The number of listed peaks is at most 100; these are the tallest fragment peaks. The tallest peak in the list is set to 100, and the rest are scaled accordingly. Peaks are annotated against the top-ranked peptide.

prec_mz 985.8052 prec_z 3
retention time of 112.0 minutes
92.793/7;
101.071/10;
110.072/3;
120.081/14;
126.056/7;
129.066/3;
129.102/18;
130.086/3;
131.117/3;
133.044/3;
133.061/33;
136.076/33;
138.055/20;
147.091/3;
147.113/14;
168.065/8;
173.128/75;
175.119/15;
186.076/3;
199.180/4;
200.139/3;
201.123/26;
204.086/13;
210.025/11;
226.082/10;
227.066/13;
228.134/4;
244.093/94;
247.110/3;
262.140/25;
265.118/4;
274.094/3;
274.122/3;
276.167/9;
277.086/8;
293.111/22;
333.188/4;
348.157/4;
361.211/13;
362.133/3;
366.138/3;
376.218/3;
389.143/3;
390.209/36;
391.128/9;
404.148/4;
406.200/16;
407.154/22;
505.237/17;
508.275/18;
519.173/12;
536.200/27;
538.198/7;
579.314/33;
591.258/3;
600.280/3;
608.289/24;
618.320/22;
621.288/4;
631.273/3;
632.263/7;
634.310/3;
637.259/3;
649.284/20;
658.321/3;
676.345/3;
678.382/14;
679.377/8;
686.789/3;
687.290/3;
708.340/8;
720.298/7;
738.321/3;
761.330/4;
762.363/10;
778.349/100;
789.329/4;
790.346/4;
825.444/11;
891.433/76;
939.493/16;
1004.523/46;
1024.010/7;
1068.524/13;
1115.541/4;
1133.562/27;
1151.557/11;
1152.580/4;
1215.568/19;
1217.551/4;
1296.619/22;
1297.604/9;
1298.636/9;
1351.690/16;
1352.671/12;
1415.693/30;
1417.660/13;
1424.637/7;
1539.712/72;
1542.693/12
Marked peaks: y1 = 175.12, y2 = 276.17, y3 = 390.21, y4 = 505.24, y5 = 618.32, y6 = 778.35, y7 = 891.43, y8 = 1004.52, y9 = 1133.56, y10 = 1296.62, y12 = 1539.71, y6-NH3 = 761.33, b5-NH3 = 631.27, YEL internal = 406.20, DQY internal = 407.15, DQYE internal = 536.20, Q immonium = 101.07, F immonium = 120.08, C(cam) immonium = 133.04, Y immonium = 136.08
Best match: [+43.0058]-TIFENLANKADRDQYELLC[+57.0215]LDNTR (strong, 90%)
PTMs: carbamylation on the N-terminus and carbamidomethylation on C19 | Error: -8.6 ppm | Matched intensity: 39% | From protein: Serotransferrin (TF, P02787) | Location: 228-251 | Species: Homo sapiens | Measured neutral mass: 2954.394 Da

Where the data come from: The sample was prepared from Homo sapiens. Fragmented using HCD.